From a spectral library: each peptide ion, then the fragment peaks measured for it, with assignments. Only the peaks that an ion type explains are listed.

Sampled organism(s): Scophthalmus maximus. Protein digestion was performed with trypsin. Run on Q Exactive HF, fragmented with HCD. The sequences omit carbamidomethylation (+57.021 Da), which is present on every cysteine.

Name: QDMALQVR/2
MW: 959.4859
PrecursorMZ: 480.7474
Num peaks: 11
175.119 34 y(1)
226.082 21 b(2)-H2O
274.187 20 y(2)
358.107 38 b(3)-NH3
402.246 50 y(3)
471.745 100 precursor-H2O++
515.330 71 y(4)
541.244 98 b(5)-H2O
586.367 78 y(5)
717.406 62 y(6)
832.438 25 y(7)
ID confidence: strong, 90%

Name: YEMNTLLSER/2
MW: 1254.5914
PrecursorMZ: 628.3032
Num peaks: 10
136.076 100 Y immonium
175.120 23 y(1)
265.118 48 a(2)
293.113 53 b(2)
391.193 20 y(3)
504.276 24 y(4)
617.362 23 y(5)
718.405 24 y(6)
832.455 36 y(7)
963.494 77 y(8)
ID confidence: very strong, 99%